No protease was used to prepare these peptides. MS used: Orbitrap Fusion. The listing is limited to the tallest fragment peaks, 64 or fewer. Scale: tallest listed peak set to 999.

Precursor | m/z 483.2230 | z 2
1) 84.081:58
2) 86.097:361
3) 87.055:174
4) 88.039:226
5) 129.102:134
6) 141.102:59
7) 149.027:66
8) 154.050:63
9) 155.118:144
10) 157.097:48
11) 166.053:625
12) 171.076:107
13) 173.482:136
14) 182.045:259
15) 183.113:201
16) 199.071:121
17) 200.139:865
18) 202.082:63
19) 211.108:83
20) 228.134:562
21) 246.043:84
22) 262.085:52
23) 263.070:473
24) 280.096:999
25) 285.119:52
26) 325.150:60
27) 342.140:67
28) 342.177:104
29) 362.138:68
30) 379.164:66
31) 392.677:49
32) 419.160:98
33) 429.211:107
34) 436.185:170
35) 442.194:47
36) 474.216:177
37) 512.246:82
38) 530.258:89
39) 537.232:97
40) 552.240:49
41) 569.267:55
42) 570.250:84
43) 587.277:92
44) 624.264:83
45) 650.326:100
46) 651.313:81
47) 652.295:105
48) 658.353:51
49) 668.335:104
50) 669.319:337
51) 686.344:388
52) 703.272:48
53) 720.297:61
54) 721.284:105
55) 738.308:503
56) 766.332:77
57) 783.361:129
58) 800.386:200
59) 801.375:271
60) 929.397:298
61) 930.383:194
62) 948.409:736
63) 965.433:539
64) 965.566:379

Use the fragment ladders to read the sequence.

The precursor ion at m/z 483.2230 carries charge 2+, so its neutral mass is 964.431 Da.

Series: y; read from: C-terminus; start: water plus a proton (19.018):
y1 166.053: +147.035 = M(+15.99)
y2 280.096: +114.043 = N
y3 379.164: +99.068 = V
y4 436.185: +57.021 = G
y5 537.232: +101.047 = T
y6 624.264: +87.032 = S
y7 738.308: +114.044 = N
Subtracting the last y ion from MH+: 227.13 = maybe A + R, or L/I + N, or Q + V; order not shown

b series, reading in from the N-terminus, initial value a proton (1.007):
b2 228.134: +227.127 = maybe A + R, or L/I + N, or Q + V; order not shown
b3 342.177: +114.043 = N
b4 429.211: +87.034 = S
b5 530.258: +101.047 = T
b6 587.277: +57.019 = G
b7 686.344: +99.067 = V
b8 800.386: +114.042 = N
From: last b ion; to: whole peptide (MH+ - H2O); difference: 147.04 = M(+15.99)

So far the sequence reads [227.127 Da]NSTGVNM(ox), with masses in place of the unread parts.

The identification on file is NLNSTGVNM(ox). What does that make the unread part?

227.127 Da is NL, whose residues add up to 227.127.
The peptide's calculated mass is 964.428 Da.

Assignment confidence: 99%
Labelled peaks: 280.096 = y(2); 200.139 = a(2); 166.053 = y(1); 228.134 = b(2); 965.433 = p; 738.308 = y(7); 263.070 = y(2)-NH3; 686.344 = b(7); 86.097 = imm. L/I; 669.319 = b(7)-NH3; 800.386 = b(8); 474.216 = p-H2O++; 87.055 = a(1); 436.185 = y(4); 129.102 = int. GV-CO; 783.361 = b(8)-NH3; 429.211 = b(4); 721.284 = y(7)-NH3; 342.177 = b(3); 668.335 = b(7)-H2O; 419.160 = y(4)-NH3; 537.232 = y(5); 587.277 = b(6); 530.258 = b(5); 570.250 = b(6)-NH3; 211.108 = b(2)-NH3; 624.264 = y(6); 512.246 = b(5)-H2O; 362.138 = y(3)-NH3; 379.164 = y(3); 202.082 = int. NS; 720.297 = y(7)-H2O; 325.150 = b(3)-NH3; 569.267 = b(6)-H2O; 262.085 = y(2)-H2O; 658.353 = a(7); 157.097 = int. GV